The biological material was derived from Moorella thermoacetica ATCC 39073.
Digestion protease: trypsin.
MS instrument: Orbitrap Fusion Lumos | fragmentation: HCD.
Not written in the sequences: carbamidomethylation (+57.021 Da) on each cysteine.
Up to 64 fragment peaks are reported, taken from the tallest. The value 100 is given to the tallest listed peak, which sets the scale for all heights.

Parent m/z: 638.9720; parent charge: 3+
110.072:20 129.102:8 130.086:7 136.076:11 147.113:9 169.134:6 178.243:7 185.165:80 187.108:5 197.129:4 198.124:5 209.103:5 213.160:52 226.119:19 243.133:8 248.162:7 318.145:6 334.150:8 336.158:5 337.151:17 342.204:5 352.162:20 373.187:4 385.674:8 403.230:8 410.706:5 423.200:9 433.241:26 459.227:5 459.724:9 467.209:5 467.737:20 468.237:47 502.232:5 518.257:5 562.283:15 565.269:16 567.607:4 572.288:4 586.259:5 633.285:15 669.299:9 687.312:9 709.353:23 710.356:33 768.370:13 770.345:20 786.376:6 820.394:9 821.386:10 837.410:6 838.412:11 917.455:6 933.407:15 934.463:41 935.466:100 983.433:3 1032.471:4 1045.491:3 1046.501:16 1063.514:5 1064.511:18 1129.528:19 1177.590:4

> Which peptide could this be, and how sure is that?
DVHAYTVPVYHDDAGGAK (0.99)

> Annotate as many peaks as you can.
147.113 y1; 403.230 y5; 518.257 y6; 633.285 y7; 770.345 y8; 385.674 y8++; 933.407 y9; 467.209 y9++; 1032.471 y10; 1129.528 y11; 565.269 y11++; 567.607 y16+++; 352.162 b3; 423.200 b4; 586.259 b5; 687.312 b6; 786.376 b7; 129.102 y1-H2O; 130.086 y1-NH3; 334.150 b3-H2O; 669.299 b6-H2O; 768.370 b7-H2O; 187.108 a2; 318.145 AYT-H2O internal; 336.158 AYT internal; 110.072 H immonium; 136.076 Y immonium
Probable co-eluting peptide: VLEPQFEGQTK, 2+, precursor 638.33. Ions: 213.160 b2; 248.162 y2; 342.204 b3; 433.241 y4; 562.283 y5; 709.353 y6; 837.410 y7; 934.463 y8; 1063.514 y9